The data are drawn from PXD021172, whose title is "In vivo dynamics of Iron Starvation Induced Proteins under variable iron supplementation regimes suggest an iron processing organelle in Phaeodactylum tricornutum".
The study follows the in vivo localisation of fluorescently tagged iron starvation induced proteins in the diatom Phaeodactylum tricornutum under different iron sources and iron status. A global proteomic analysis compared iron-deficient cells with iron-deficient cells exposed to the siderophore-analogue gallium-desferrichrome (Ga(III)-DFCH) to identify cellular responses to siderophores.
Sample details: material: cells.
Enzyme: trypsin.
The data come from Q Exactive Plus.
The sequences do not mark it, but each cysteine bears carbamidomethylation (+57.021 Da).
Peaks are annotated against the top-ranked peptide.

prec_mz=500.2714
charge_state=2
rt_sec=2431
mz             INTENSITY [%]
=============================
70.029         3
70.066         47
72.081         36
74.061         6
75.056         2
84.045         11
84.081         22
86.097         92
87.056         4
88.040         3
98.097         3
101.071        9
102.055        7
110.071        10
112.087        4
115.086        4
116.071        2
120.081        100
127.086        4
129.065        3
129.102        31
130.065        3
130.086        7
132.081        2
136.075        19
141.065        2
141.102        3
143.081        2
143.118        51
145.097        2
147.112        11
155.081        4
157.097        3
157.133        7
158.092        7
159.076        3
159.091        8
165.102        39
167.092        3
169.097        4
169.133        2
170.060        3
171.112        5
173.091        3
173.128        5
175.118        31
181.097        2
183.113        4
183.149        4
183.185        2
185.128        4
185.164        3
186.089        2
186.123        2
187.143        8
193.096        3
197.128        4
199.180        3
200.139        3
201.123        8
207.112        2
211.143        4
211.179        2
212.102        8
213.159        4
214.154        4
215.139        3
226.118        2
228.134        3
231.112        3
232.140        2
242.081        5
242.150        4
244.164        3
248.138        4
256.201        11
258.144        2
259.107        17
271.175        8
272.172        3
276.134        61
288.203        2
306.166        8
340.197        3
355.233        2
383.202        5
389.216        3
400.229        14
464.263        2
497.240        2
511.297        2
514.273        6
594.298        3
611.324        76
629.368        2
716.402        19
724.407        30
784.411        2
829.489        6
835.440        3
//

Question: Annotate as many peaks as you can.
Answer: 175.118 y_1, 232.140 y_2, 400.229 y_4, 514.273 y_5, 611.324 y_6, 306.166 y_6^2, 724.407 y_7, 276.134 b_2, 389.216 b_3, 158.092 y_1-NH3, 383.202 y_4-NH3, 497.240 y_5-NH3, 594.298 y_6-NH3, 835.440 y_8-NH3, 259.107 b_2-NH3, 248.138 a_2, 129.065 int(AG), 141.102 int(PA-CO), 169.097 int(PA), 183.149 int(LP-CO), 211.143 int(LP), 212.102 int(PN), 214.154 int(QL-CO), 226.118 int(PAG), 242.150 int(QL), 70.066 immonium P, 84.045 immonium Q-NH3, 86.097 immonium L/I, 87.056 immonium N, 101.071 immonium Q, 112.087 immonium R-NH3, 120.081 immonium F

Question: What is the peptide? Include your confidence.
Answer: FQLPNPAGR, confident, 99%

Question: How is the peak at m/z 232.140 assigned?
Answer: m/z: 232.140 | Ion: y_2 | Description: the last 2 residues (GR), charge 1+

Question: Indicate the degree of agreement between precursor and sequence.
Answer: A theoretical m/z of 500.2722 puts the error at -1.5 ppm.

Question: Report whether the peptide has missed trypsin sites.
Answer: Missed cleavages: none.

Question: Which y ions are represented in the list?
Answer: y1, y2, y4, y5, y6 and y7.